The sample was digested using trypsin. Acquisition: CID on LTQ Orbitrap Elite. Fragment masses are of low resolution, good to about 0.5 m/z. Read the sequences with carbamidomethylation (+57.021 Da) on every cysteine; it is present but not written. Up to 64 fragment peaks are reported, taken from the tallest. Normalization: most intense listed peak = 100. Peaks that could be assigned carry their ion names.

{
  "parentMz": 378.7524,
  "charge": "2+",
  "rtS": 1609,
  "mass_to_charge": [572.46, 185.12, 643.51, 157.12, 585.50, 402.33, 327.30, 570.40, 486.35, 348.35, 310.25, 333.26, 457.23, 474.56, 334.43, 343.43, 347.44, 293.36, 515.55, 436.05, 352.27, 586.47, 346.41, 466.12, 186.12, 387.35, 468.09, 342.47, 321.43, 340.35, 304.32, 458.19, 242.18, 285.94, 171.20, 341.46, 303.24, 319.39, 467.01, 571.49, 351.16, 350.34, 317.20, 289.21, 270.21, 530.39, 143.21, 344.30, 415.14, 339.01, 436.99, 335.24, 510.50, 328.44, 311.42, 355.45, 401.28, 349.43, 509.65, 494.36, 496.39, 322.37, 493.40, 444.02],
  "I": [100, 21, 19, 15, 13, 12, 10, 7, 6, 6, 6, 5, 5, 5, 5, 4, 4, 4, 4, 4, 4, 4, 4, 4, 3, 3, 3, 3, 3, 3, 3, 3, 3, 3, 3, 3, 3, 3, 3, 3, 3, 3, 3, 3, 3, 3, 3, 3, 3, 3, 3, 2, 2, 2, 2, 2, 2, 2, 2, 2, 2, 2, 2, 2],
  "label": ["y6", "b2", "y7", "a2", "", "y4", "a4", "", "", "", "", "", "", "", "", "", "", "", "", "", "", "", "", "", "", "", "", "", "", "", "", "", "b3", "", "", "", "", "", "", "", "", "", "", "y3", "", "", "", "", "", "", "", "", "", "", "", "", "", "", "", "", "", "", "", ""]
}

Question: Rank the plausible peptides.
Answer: LAGILAAK - 90% or LAGAIALK - 5%

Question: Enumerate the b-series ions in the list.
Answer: b2 and b3.